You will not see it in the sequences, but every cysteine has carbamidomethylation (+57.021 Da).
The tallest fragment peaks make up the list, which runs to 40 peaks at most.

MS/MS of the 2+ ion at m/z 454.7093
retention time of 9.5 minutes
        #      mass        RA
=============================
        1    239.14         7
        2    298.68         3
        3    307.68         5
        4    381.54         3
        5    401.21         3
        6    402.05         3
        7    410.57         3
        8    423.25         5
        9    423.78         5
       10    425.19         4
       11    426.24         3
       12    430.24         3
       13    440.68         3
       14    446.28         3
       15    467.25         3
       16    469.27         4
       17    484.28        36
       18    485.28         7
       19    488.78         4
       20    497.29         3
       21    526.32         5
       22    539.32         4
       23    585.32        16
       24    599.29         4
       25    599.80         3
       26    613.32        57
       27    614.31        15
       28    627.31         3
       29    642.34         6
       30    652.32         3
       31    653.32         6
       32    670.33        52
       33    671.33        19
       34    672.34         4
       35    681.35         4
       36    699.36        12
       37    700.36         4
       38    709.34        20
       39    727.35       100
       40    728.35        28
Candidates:
1. RTPEEGGY, probability 99%
PTMs: none | Formula: C38H57N11O15 | Theoretical neutral mass: 907.4036 Da | Matched intensity: 82% | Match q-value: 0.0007 | Species: Homo sapiens | Measured neutral mass: 907.404 Da
Interpreted peaks:
m/z 239.14: y2+ +GY
m/z 425.19: y4+ +EG
m/z 484.28: b4+
m/z 613.32: b5+ +E
m/z 670.33: b6+ +G
m/z 727.35: b7+ +G
m/z 467.25: b4-NH3+
m/z 652.32: b6-H2O+
m/z 653.32: b6-NH3+
m/z 709.34: b7-H2O+
m/z 585.32: a5+
m/z 642.34: a6+
m/z 699.36: a7+
m/z 485.28: b4+ 13C
m/z 614.31: b5+ 13C
m/z 671.33: b6+ 13C
m/z 728.35: b7+ 13C

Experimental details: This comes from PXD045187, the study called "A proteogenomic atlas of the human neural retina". Origin (species): Homo sapiens. Sample details: material: neural retina; clinical group: healthy (no visual impairment). Proteolysis was carried out with chymotrypsin. Analysis was carried out on timsTOF Pro 2. Expect fragment mass errors of up to 0.5 m/z.